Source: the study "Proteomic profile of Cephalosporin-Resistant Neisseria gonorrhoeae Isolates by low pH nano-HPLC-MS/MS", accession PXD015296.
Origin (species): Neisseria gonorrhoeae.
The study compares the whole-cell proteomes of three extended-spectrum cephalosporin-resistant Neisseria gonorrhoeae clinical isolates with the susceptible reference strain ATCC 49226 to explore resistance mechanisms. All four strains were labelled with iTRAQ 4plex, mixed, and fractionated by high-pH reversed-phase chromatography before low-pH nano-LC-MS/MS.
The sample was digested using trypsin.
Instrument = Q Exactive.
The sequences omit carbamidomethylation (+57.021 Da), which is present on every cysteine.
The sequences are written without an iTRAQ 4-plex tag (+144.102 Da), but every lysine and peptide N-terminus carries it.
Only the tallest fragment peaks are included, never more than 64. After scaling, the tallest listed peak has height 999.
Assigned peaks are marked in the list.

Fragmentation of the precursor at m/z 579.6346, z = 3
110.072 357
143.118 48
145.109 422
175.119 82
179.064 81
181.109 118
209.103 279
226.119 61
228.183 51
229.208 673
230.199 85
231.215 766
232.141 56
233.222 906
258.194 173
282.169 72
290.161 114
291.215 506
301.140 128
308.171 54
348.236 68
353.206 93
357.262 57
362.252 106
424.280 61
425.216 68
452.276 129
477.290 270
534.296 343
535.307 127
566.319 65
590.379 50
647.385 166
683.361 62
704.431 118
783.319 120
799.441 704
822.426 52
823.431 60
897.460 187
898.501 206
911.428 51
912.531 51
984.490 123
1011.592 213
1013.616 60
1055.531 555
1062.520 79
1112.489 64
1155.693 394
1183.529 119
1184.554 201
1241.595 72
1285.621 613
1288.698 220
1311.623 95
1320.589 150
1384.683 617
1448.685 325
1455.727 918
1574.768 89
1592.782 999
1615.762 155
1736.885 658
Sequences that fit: none found
Observed mass: 1735.882 Da